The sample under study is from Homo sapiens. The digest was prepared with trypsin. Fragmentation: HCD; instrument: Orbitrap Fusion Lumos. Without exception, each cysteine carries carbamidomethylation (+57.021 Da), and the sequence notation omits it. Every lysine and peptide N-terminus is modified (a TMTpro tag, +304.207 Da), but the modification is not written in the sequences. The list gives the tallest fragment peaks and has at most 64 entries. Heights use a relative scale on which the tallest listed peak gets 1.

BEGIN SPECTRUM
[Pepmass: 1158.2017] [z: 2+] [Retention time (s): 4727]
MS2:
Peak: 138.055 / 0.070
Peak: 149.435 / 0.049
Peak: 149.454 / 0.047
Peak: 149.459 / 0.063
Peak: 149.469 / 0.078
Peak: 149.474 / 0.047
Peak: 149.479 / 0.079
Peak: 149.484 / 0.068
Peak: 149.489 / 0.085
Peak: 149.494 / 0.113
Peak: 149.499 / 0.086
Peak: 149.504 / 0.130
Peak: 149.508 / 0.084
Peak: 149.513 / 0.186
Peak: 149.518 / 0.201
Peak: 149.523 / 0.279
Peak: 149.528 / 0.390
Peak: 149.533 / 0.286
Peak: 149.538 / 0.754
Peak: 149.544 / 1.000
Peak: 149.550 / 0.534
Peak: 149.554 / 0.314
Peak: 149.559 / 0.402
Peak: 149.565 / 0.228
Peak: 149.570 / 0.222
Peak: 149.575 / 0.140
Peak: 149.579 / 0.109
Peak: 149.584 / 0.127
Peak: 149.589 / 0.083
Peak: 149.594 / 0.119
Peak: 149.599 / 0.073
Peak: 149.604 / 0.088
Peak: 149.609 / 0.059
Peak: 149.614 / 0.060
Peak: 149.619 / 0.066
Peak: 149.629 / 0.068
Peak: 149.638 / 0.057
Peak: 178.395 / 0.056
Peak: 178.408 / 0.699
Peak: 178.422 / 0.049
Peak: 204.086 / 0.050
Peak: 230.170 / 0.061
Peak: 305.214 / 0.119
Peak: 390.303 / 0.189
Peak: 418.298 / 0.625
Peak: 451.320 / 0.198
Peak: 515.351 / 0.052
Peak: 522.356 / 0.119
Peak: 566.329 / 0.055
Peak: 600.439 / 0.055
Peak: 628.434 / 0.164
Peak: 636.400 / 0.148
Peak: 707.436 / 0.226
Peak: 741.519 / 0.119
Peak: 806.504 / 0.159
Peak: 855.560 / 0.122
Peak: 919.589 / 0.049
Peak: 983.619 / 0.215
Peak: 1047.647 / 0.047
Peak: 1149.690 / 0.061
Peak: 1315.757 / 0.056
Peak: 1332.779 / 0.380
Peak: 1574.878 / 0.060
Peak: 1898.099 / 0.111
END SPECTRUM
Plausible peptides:
1. LPILNQPSTQIVANAK [99%]
Modified residues: only the fixed ones; Theoretical neutral mass: 2314.3870 Da; Precursor error: +0.8 ppm; Intensity explained: 30%; Backbone bonds with an ion: 13 of 15; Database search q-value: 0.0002; Protein: Perilipin-2 (PLIN2, Q99541); Organism: Homo sapiens; Residues the ladder does not order: P7-T9
Marked peaks:
451.32,y1
522.36,y2
636.40,y3
707.44,y4
806.50,y5
919.59,y6
1047.65,y7
1332.78,y10
1574.88,y12
1898.10,y15
418.30,b1
515.35,b2
628.43,b3
741.52,b4
855.56,b5
983.62,b6
1315.76,y10-NH3
390.30,a1
600.44,a3
1149.69,precursor-NH3²⁺
566.33,PILNQ internal
305.21,whole tag